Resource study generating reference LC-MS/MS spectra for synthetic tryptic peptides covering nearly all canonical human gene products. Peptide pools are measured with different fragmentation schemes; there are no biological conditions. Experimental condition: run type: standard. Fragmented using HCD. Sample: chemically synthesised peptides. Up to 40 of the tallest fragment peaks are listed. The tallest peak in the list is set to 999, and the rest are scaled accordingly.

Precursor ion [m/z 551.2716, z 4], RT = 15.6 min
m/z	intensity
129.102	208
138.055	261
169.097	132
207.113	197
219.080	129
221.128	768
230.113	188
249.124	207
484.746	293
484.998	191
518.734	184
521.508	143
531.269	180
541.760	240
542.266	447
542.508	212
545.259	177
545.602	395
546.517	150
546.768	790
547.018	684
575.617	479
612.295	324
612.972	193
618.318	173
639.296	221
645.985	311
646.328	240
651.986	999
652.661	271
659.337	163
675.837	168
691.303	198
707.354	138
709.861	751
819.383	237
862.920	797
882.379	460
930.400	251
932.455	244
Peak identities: 221.128 [a2], 249.124 [b2], 546.768 [parent-H2O++++], 547.018 [parent-NH3++++], 575.617 [y15+++], 651.986 [y17+++], 675.837 [y11++], 862.920 [y15++]
Candidate: TFTQSSSLTQHQRTHTGER, probability 60%; something unlisted, probability 40%
Neutral mass: 2201.057 Da